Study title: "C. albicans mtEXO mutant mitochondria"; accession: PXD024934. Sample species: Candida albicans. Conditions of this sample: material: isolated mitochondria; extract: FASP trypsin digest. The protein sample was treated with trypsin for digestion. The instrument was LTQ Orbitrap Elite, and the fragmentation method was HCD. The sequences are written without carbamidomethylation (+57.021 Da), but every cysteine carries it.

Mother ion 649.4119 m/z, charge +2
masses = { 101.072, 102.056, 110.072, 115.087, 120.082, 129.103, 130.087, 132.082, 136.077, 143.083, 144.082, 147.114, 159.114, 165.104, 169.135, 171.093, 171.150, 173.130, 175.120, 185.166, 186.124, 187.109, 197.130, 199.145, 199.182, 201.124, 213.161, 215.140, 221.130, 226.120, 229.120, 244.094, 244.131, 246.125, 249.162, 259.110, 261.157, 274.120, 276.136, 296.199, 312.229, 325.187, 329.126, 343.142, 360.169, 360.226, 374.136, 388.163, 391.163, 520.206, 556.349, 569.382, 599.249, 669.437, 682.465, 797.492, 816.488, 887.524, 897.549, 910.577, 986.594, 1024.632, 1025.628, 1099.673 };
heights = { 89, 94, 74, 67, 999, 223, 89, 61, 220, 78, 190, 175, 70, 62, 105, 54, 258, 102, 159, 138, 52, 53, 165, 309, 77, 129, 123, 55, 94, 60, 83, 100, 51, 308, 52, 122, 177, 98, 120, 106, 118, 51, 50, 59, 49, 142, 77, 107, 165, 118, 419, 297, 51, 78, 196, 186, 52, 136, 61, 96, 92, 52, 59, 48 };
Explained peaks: y1 147.114; y7 816.488; y8 887.524; y9 986.594; y10 1099.673; b2 199.145; b3 312.229; y1-H2O 129.103; y1-NH3 130.087; a2 171.150
Proposed peptide: VVIVATIDNLLK [strong, 90%]
Modified residues: none | Formula: C60H108N14O17 | Cleavages seen: 5 of 11 | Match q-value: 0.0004 | Observed mass: 1296.809 Da | Order taken from the database: T6-L11